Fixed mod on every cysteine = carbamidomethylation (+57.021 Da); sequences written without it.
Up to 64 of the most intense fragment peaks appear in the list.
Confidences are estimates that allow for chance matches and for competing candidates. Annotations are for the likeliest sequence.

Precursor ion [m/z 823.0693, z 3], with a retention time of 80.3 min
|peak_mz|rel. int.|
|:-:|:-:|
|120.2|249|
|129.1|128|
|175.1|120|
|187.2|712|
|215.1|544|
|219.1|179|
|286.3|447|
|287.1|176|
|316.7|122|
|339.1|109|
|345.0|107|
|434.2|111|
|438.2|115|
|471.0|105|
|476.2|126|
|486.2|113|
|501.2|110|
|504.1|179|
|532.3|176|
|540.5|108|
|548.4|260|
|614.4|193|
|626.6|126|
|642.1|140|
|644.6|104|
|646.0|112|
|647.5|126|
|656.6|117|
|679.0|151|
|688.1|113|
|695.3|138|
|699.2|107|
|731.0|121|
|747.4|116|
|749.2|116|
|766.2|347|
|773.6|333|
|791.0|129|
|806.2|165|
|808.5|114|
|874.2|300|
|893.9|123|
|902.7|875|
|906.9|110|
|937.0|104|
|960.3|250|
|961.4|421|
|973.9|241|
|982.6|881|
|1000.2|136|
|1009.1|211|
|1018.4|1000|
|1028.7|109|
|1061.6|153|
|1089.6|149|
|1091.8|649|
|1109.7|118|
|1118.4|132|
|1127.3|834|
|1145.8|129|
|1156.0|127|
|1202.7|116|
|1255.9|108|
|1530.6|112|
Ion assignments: y1 +R (175.1), y8 (960.3), y9 +E (1089.6), y10 +L (1202.7), y13 +EQA (1530.6), y13²⁺ (766.2), y15²⁺ +TD (874.2), y16²⁺ +G (902.7), y17²⁺ +C (982.6), y18²⁺ +A (1018.4), y19²⁺ +F (1091.8), y20²⁺ +A (1127.3), b2 +TL (215.1), b3 +A (286.3), b5 +FA (504.1), y18-H2O²⁺ (1009.1), b5-H2O (486.2), a2 (187.2), a5 (476.2), immonium F (120.2)
Assignment: TLAFACGTDEQALEKTWELAGR
Probability correct: 0.99
Modified residues: only the fixed ones
Elemental formula: C107H167N29O36S
Calculated monoisotopic mass: 2466.1849 Da
Error: +0.5 ppm
Explained intensity: 56%
Cleavages seen: 11 of 21
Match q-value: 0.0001
Precursor neutral mass: 2466.186 Da
Residues the ladder does not order: T1-L2, T8-D9, E10-A12, K15-G21

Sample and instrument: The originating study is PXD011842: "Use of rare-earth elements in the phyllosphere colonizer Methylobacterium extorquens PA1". The sample derives from Methylorubrum extorquens PA1. Conditions of this sample: strain: PA1; material: bacterial cells. Protease: trypsin. MS instrument: Orbitrap Fusion | fragmentation: HCD. Expect fragment mass errors of up to 0.5 m/z.